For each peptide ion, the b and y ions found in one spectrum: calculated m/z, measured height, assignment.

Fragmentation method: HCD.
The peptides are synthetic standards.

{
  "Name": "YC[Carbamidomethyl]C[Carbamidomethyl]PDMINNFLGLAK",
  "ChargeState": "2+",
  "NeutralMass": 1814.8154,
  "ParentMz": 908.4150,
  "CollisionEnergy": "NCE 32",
  "moz": [147.113,218.150,324.101,331.234,388.255,484.132,501.340,648.408,666.853,746.868,762.451,876.494,989.578,1120.618,1235.645,1332.698,1492.729],
  "intensity": [12,21,80,5,34,24,16,13,13,23,9,43,22,17,14,100,21],
  "assignment": ["y1","y2","b2","y3","y4","b3","y5","y6","y12++","y13++","y7","y8","y9","y10","y11","y12","y13"]
}

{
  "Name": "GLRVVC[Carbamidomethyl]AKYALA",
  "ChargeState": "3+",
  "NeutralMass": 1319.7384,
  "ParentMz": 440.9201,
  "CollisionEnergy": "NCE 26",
  "moz": [203.139,263.179,327.214,426.282,442.760,524.292,525.351,559.811,565.334,575.824,616.353,636.372,685.381,756.419,796.402,884.513],
  "intensity": [9,3,6,10,5,19,24,100,2,4,14,7,12,28,5,12],
  "assignment": ["y2","b5++","b3","b4","b8++","b9++","b5","b10++","y5","y10++","b11++","y6","b6","b7","y7","b8"]
}

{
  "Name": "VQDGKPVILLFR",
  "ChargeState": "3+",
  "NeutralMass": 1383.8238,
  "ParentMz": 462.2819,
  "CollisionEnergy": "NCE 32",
  "moz": [175.119,218.139,228.134,274.681,313.169,322.187,343.161,362.703,400.183,419.245,429.284,435.271,493.331,521.842,528.278,548.355,579.356,625.330,643.385,661.440,724.399,760.508,837.483,857.561,985.656,1042.677,1157.704],
  "intensity": [10,1,12,1,1,11,2,1,1,1,8,28,2,1,2,39,4,1,4,27,5,8,3,100,1,2,1],
  "assignment": ["y1","y3++","b2","y4++","b6++","y2","b3","b7++","b4","b8++","y7++","y3","y8++","y9++","b5","y4","y10++","b6","y11++","y5","b7","y6","b8","y7","y8","y9","y10"]
}

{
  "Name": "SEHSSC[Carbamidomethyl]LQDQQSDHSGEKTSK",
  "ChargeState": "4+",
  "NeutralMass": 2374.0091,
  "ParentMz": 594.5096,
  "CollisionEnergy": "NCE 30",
  "moz": [234.145,335.193,344.621,401.163,437.225,441.173,465.193,538.254,602.284,666.313,688.236,723.826,787.856,801.320,873.442,929.378],
  "intensity": [4,6,14,10,4,5,8,17,18,17,51,100,27,25,7,8],
  "assignment": ["y2","y3","b6++","b7++","y8++","b4","b8++","y10++","y11++","y12++","b6","y13++","y14++","b7","y8","b8"]
}

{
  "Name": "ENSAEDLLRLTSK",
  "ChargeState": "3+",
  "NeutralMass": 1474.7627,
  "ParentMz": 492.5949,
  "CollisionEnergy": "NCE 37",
  "moz": [147.113,234.145,244.093,302.692,335.193,359.235,415.777,448.277,473.290,537.811,573.330,604.378,616.846,717.462,830.546,945.573,1074.615,1145.652],
  "intensity": [59,65,11,7,27,18,64,16,76,100,44,47,36,66,45,60,33,5],
  "assignment": ["y1","y2","b2","y5++","y3","y6++","y7++","y4","y8++","y9++","y10++","y5","y11++","y6","y7","y8","y9","y10"]
}

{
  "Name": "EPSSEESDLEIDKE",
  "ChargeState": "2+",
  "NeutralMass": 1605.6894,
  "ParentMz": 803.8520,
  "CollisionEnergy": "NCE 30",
  "moz": [148.060,227.103,276.155,314.135,391.182,401.167,504.266,530.209,603.772,633.309,659.252,730.325,739.331,746.393,861.420,948.452,974.395,1077.495,1103.438,1206.537,1216.522,1293.569,1331.548,1380.601],
  "intensity": [8,8,57,3,100,4,67,7,2,46,3,5,23,27,25,72,5,73,5,30,2,20,3,24],
  "assignment": ["y1","b2","y2","b3","y3","b4","y4","b5","y10++","y5","b6","b13++","y13++","y6","y7","y8","b9","y9","b10","y10","b11","y11","b12","y12"]
}

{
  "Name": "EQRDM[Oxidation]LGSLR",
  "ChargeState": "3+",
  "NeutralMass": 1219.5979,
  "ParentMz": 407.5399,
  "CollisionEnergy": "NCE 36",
  "moz": [175.119,188.121,258.108,265.122,288.203,375.235,432.257,467.208,482.256,529.237,545.341,676.272],
  "intensity": [39,1,1,1,13,29,100,1,3,9,17,3],
  "assignment": ["y1","y3++","b2","b4++","y2","y3","y4","b8++","y8++","b4","y5","b5"]
}

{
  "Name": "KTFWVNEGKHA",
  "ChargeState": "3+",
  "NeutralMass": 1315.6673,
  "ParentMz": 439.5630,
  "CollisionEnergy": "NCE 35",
  "moz": [206.619,227.114,230.150,271.140,282.152,328.162,355.209,377.218,377.696,412.230,453.229,470.735,541.273,544.270,563.298,594.793,614.317,655.316,662.366,754.384,776.409,940.464],
  "intensity": [3,100,7,1,7,6,6,7,2,27,2,7,24,5,30,6,2,38,7,15,2,6],
  "assignment": ["y4++","y2","b2","y5++","b4++","y6++","y3","b3","y7++","y4","b7++","y8++","y5","y9++","b4","y10++","b10++","y6","b5","y7","b6","y8"]
}

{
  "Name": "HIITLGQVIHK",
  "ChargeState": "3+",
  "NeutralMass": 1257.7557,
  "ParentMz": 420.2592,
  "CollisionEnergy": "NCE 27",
  "moz": [147.113,199.132,233.145,248.666,251.150,284.172,289.687,312.695,318.197,341.206,364.234,382.227,397.256,397.748,431.761,448.272,465.282,488.303,496.324,504.814,556.832,561.356,578.366,624.383,635.388,681.404,763.446,794.488,862.515,895.536,975.599,1008.620],
  "intensity": [13,1,3,8,57,49,4,5,11,23,29,2,39,7,2,22,100,1,52,6,3,7,21,15,19,59,17,9,5,6,3,1],
  "assignment": ["y1","y3++","b4++","y4++","b2","y2","b5++","y5++","b6++","y6++","b3","b7++","y3","y7++","b8++","y8++","b4","b9++","y4","y9++","b10++","y10++","b5","y5","b6","y6","b7","y7","b8","y8","b9","y9"]
}

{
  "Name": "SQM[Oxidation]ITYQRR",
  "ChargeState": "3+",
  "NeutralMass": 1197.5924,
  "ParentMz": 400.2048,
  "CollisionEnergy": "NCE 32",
  "moz": [175.119,216.098,230.143,311.675,362.198,418.741,492.258,723.390],
  "intensity": [100,28,4,23,83,90,37,10],
  "assignment": ["y1","b2","y3++","y4++","y5++","y6++","y7++","y5"]
}